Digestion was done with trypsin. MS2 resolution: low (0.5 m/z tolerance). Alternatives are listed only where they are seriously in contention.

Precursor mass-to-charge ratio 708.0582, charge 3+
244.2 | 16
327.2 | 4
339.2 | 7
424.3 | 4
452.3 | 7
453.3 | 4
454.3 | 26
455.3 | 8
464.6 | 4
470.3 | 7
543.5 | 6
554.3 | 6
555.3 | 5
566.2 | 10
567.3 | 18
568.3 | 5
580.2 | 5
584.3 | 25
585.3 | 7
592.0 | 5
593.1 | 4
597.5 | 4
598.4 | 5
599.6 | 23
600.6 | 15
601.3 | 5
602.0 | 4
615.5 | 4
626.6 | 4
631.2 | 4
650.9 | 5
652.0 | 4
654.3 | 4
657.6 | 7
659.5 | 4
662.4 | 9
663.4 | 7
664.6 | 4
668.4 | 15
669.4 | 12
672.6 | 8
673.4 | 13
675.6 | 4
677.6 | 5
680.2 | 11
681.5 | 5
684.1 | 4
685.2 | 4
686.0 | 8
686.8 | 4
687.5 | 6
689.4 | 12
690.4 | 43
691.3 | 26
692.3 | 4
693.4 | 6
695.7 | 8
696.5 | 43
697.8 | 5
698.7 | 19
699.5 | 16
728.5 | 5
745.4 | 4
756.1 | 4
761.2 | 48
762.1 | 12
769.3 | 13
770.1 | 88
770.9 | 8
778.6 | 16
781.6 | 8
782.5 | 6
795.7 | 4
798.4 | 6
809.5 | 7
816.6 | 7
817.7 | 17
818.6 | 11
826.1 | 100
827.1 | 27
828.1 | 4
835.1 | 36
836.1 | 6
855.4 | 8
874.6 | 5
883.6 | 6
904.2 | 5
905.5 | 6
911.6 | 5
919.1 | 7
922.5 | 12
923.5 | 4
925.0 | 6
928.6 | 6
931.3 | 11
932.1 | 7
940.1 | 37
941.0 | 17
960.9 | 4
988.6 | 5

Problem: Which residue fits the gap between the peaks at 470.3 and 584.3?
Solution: Here the gap is 114.0, a match for asparagine (N) with its residue mass of 114.0.

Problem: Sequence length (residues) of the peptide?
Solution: It contains 19 residues.

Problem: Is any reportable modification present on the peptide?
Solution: Yes - oxidation on M12.

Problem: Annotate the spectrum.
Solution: 244.2 is y(2) | 454.3 is y(4) | 567.3 is y(5) | 668.4 is y(6) | 781.6 is y(7) | 928.6 is y(8) | 770.1 is y(14)^2 | 470.3 is b(4) | 584.3 is b(5) | 922.5 is b(8) | 778.6 is b(14)^2 | 835.1 is b(15)^2 | 940.1 is b(17)^2 | 761.2 is y(14)-H2O^2 | 566.2 is b(5)-H2O | 905.5 is b(8)-NH3 | 662.4 is b(12)-H2O^2 | 826.1 is b(15)-H2O^2 | 455.3 is y(4)+i | 568.3 is y(5)+i | 585.3 is b(5)+i | 923.5 is b(8)+i

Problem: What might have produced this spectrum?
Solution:
1) ELNLNPQINGTM[+15.9949]LTIPIPK: 99%

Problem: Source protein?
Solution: Ribosome-recycling factor, mitochondrial (CGI_10005006, K1RDF3), residues 218 to 236 (other genes whose proteins hold it: 2).

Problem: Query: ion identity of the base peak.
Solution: Peak at m/z 826.1, assigned b(15)-H2O^2: the first 15 residues (ELNLNPQINGTMLTI), charge 2+ after loss of water.

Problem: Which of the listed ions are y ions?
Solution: y2, y4, y5, y6, y7, y8 and y14.